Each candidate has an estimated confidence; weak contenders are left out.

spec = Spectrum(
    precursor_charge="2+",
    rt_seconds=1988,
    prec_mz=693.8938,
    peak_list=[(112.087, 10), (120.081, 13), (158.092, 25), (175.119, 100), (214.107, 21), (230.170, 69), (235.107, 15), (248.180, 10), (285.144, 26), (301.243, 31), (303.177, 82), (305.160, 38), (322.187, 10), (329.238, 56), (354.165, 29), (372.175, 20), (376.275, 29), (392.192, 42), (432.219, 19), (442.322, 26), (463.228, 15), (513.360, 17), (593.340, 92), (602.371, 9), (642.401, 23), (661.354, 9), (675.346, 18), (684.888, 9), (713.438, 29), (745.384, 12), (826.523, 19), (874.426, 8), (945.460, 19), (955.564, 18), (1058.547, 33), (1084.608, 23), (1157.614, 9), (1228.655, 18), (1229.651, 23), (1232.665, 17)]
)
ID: [TMT6plex]-VLAEAIEEQR
Confidence: secure
Formula: C57[13C]4H104N15[15N]O20
Precursor mass error: +0.9 ppm
Intensity explained: 62%
Bond coverage: 9 of 9
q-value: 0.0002
Species: Oceanidesulfovibrio marinus
Neutral mass: 1385.773 Da
Order taken from the database: none
Fragment assignments: y1 (175.12) | y2 (303.18) | cleaved tag (230.17) | b1 (329.24) | y9 (1058.55) | a1 (301.24) | internal IEE-H2O (354.17) | b5 (713.44) | b2 (442.32) | y1-NH3 (158.09) | b8 (1084.61) | b4 (642.40) | internal IEE (372.18) | b6 (826.52) | y8 (945.46) | y3 (432.22) | b7 (955.56) | b3 (513.36) | y6 (745.38) | imm. R-NH3 (112.09) | precursor-H2O++ (684.89) | y7 (874.43)

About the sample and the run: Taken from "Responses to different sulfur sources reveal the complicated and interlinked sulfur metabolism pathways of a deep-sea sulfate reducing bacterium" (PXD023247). Derived from Oceanidesulfovibrio marinus. Experimental condition: run type: fraction series; strain: CS1; material: cells. Peptides were produced with trypsin as the protease. Fragment spectra were generated by HCD and measured on Q Exactive Plus.